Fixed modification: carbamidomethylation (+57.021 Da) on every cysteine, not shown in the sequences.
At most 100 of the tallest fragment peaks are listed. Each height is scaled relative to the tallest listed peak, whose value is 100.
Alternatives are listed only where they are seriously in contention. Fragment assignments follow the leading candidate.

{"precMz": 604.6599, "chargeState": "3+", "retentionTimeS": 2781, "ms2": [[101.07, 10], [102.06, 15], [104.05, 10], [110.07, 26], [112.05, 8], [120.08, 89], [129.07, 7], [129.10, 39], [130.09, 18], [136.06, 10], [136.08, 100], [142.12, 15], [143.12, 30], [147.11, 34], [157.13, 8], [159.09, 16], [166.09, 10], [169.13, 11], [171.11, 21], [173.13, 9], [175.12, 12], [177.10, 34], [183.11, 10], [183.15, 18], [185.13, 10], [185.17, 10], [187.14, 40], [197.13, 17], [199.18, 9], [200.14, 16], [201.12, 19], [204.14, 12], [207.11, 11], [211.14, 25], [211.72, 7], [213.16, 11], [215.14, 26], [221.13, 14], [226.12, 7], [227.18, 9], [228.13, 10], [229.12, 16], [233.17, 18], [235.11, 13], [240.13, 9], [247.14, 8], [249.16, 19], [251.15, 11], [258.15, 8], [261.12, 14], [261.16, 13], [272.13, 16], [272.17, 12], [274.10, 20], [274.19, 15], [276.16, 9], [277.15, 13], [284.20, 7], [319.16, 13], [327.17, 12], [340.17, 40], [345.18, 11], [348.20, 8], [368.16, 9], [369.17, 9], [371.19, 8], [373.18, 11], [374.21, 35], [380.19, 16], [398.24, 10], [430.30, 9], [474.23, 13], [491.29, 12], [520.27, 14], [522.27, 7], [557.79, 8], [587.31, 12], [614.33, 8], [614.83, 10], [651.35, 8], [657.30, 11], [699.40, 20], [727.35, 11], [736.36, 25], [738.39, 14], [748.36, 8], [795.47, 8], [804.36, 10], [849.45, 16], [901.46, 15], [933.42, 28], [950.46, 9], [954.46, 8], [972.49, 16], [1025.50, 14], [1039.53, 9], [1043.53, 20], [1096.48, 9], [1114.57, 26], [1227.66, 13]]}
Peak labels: {"175.12": "y1 +R", "272.17": "y2 +P", "651.35": "y5 +HEL", "738.39": "y6 +S", "901.46": "y7 +Y", "972.49": "y8 +A", "1043.53": "y9 +A", "522.27": "y9++", "1114.57": "y10 +A", "557.79": "y10++", "1227.66": "y11 +L", "614.33": "y11++", "215.14": "b2 +IT", "197.13": "b2-H2O", "187.14": "a2", "272.13": "internal-GDV", "274.10": "internal-TGD", "284.20": "internal-VLA", "371.19": "internal-GDVV", "373.18": "internal-TGDV", "380.19": "internal-HEL", "102.06": "E immonium", "110.07": "H immonium", "136.08": "Y immonium", "614.83": "y11++ M+1"}
ID: ITGDVVLAAAYSHELPR
Certainty: confident, 99%
Modified residues: none | Elemental formula: C81H130N22O25 | Explained intensity: 29% | Backbone bonds with an ion: 10 of 16 | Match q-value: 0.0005 | Protein: Large ribosomal subunit protein uL18 (RPL5, P26321) | Observed mass: 1810.958 Da | Specificity: one end was not made by the enzyme | Residues whose order the peaks leave open: I1-T2, G3-V6, H13-L15

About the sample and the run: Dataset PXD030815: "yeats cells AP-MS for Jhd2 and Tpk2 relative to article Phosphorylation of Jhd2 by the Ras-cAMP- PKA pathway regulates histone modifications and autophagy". In terms of species, the sample is from Saccharomyces cerevisiae. The study asks how glucose availability, via the Ras-cAMP-PKA pathway, regulates histone H3K4 trimethylation through phosphorylation of the demethylase Jhd2 by the PKA subunit Tpk2. Affinity purification-mass spectrometry of tagged Jhd2 and Tpk2 from yeast was used to find interacting proteins and to map Jhd2 phosphorylation sites (S321, S340). Sample conditions: material: affinity-purified protein complexes from cell lysate; medium: YPD rich medium; time: grown to OD600 1.0; extract: anti-FLAG or IgG bead affinity purification, on-bead trypsin digest. The proteins underwent trypsin digestion. Spectra were recorded on Q Exactive HF using HCD fragmentation.